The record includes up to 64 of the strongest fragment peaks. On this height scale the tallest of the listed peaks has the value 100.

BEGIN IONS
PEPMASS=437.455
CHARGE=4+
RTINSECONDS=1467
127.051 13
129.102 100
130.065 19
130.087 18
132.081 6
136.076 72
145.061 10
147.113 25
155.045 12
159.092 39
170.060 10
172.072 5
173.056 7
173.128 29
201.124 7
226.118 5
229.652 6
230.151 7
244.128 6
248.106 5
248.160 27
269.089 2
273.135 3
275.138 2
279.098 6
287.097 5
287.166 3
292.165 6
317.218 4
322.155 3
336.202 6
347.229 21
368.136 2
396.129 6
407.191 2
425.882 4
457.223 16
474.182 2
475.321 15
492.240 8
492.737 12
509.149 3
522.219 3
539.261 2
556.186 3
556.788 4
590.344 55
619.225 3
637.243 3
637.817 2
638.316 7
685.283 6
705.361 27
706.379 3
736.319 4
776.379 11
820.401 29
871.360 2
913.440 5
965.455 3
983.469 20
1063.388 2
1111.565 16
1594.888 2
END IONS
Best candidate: DGNWYKYDDDKVTK (0.99)
Mods: none
From protein: ubiquitinyl hydrolase 1 (SMACR_02643, A0A8S9A397)
Taxon: Sordaria macrospora
Precursor neutral mass: 1745.791 Da
Stretches of unproven order: D1-G2
Annotation: {"y1-H2O": 129.10, "y1-NH3": 130.09, "immonium Y": 136.08, "a2": 145.06, "y1": 147.11, "b2-H2O": 155.05, "immonium W": 159.09, "int GN": 172.07, "b2": 173.06, "int VT-CO": 173.13, "int VT": 201.12, "y4-NH3 2+": 229.65, "y2-H2O": 230.15, "int DK": 244.13, "y2": 248.16, "b3-H2O": 269.09, "int YD": 279.10, "b3": 287.10, "y5-NH3 2+": 287.17, "int YK": 292.17, "y3": 347.23, "int KYD": 407.19, "int DDDK": 474.18, "y4": 475.32, "y8 2+": 492.24, "int YDDD": 509.15, "int KYDD": 522.22, "y10 2+": 637.82, "y7": 820.40, "y8-H2O": 965.46, "y8": 983.47, "y9": 1111.57}

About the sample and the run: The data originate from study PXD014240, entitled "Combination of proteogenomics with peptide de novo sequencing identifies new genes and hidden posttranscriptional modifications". Sample from Sordaria macrospora. Experimental condition: strain: R19027 (wild type); genotype: wild type; genome: PRJNA391581; material: mycelium; time: 7 days; medium: BMM liquid medium; method: trypsin digestion, pH 8. The protease here was trypsin.